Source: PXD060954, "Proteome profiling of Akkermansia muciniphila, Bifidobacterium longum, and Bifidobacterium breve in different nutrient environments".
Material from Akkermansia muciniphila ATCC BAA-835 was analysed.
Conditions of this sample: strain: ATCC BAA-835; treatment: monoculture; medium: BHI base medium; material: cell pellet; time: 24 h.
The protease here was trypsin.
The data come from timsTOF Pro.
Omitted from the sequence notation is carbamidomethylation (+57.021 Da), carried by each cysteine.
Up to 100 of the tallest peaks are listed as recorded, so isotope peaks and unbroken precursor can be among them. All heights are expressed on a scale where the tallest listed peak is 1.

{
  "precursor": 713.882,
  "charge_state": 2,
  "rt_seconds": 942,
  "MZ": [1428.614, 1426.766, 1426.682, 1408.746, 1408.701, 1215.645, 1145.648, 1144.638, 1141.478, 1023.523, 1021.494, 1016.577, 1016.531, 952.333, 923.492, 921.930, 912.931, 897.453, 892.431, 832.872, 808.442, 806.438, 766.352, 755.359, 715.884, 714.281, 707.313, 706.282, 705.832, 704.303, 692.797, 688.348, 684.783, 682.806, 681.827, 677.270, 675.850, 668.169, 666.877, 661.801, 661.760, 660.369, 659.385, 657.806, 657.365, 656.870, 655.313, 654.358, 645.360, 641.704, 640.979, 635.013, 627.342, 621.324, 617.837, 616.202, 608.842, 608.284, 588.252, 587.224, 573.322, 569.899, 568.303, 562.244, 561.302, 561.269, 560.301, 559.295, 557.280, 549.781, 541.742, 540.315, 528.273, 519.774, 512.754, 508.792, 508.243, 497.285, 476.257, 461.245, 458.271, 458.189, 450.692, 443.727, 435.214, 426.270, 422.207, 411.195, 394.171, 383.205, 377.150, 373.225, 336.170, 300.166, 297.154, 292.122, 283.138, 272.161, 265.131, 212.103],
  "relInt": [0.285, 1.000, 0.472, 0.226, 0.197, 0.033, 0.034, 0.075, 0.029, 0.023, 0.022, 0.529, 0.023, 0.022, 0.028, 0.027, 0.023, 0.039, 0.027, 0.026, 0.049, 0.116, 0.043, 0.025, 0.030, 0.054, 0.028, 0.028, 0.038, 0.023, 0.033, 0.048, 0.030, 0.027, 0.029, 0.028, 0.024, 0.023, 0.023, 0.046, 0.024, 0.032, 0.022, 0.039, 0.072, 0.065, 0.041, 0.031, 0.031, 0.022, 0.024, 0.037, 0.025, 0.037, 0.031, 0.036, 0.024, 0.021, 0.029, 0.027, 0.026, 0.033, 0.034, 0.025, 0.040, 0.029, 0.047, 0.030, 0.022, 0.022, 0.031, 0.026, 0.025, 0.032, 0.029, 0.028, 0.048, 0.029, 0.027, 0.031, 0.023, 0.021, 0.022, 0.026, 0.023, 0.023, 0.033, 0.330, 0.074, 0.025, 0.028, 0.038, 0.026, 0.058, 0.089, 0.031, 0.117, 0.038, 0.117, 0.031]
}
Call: NPAQPIFVTSPAGK, fairly high, 90%
Mods: none | Elemental formula: C65H103N17O19 | Matched intensity: 45% | Backbone bonds with an ion: 8 of 13 | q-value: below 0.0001 | Protein match: Chloride channel core (Amuc_2049, B2UP88) | Position in protein: 492-505 | Precursor neutral mass: 1425.749 Da | Stretches of unproven order: T9-K14
Peak annotations: y6 560.301; y7 659.385; y8 806.438; y10 1016.577; y10 2+ 508.792; y11 1144.638; y13 2+ 656.870; b2 212.103; b3 283.138; b4 411.195; b5 508.243; b6 621.324; b3-H2O 265.131; b4-NH3 394.171; a4 383.205; parent 1426.766; internal-PAQ 297.154; internal-PIFVTS 645.360; internal-PAQPIF 654.358; y11 iso1 1145.648